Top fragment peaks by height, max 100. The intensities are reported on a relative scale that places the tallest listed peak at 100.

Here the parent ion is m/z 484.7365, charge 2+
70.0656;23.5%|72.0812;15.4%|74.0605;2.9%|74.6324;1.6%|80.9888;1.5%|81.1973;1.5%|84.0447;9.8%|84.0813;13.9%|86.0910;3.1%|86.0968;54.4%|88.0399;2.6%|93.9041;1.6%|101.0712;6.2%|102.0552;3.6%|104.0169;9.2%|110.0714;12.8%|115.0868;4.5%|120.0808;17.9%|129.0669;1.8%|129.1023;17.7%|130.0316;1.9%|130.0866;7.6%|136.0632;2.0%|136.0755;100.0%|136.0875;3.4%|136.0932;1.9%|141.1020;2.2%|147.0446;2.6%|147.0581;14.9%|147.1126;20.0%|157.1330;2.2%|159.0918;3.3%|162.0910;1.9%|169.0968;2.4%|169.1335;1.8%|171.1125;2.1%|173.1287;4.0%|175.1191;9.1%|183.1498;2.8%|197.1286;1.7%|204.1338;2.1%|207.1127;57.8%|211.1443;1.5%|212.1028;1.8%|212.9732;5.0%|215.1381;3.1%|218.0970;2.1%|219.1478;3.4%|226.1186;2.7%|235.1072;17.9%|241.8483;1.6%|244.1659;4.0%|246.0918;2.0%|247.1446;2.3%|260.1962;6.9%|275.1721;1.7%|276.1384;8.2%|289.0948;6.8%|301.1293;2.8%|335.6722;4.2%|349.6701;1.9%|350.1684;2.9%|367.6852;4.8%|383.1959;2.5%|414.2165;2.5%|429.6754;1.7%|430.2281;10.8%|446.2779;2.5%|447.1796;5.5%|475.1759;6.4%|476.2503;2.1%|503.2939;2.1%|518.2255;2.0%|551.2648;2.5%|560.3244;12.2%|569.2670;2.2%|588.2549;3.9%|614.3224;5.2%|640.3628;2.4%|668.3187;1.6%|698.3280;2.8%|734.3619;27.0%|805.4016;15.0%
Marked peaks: 147.1126 (y1) | 260.1962 (y2) | 446.2779 (y3) | 503.2939 (y4) | 734.3619 (y6) | 367.6852 (y6²⁺) | 805.4016 (y7) | 235.1072 (b2) | 129.1023 (y1-H2O) | 130.0866 (y1-NH3) | 207.1127 (a2) | 218.0970 (int AC(pam)-CO) | 246.0918 (int AC(pam)) | 289.0948 (int C(pam)GG) | 301.1293 (int GGW) | 475.1759 (int C(pam)GGW) | 84.0813 (imm. K-NH3) | 86.0968 (imm. L/I) | 136.0755 (imm. Y) | 159.0918 (imm. W)
Best hit: YAC(pam)GGWLK (98%)
Molecular formula: C45H65N11O11S; Mass error: -0.1 ppm; Backbone bonds with an ion: 6 of 7; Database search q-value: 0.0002; Stretches of unproven order: C3-G4

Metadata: Sample source (organism): Bos taurus. The sample: strain: German Holstein; material: kidney cortex and medulla; medium: total mixed ration, 15% crude protein. Protein digestion was performed with trypsin. Acquired on Q Exactive HF.